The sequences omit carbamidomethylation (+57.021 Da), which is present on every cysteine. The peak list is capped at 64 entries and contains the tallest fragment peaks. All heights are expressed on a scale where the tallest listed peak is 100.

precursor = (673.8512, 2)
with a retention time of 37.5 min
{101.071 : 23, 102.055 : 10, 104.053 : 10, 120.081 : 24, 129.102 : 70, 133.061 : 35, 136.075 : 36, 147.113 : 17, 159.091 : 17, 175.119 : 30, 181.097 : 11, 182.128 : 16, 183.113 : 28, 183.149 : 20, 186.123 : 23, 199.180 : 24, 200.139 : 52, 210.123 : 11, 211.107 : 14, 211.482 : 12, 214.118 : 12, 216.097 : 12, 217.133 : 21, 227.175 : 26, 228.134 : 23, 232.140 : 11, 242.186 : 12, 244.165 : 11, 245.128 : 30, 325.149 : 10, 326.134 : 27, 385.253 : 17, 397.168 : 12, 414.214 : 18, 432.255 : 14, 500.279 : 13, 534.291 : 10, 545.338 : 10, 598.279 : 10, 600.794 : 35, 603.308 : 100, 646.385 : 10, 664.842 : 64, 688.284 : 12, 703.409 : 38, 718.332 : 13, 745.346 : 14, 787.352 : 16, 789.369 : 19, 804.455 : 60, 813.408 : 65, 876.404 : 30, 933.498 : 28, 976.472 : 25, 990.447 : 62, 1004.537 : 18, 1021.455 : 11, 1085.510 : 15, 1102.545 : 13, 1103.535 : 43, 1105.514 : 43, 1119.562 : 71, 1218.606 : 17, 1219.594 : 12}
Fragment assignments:
101.07	a1
102.06	Imm-E
175.12	y1
200.14	a2
210.12	b2-18
211.11	b2-17
228.13	b2
232.14	y2
325.15	b3-18
326.13	b3-17
397.17	b4-17
432.26	y4
545.34	y5
646.39	y6
664.84	p-18(2+)
703.41	y7
804.46	y8
933.50	y9
1004.54	y10
1119.56	y11
Potential peptides: {"QVDAETGTLSIGR": "99%"}
Formula: C55H95N17O22; Precursor mass error: +3.0 ppm; Matched intensity: 33%; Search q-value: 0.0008; Protein: Cytosolic purine 5'-nucleotidase-like isoform X1 (LOC116297906, A0A6P8IBD1); Residues the ladder does not order: Q1-V2, S10-I11
Another precursor seems to contribute: FPLNSADPTTER/2 at m/z 674.33, with b2 245.13, y5 603.31, y6 718.33, b7 745.35, y7 789.37, y8 876.40, y9 990.45, y10 1103.54

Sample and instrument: The sample is from Actinia fragacea. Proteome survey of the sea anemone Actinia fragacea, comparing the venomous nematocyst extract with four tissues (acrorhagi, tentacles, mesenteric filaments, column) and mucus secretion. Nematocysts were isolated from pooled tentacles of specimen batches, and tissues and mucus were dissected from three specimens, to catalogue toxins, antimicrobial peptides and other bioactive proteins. Sample details: material: nematocysts; extract: SDT buffer protein extract, trypsin digest. The digestion used trypsin. Acquired on Q Exactive HF.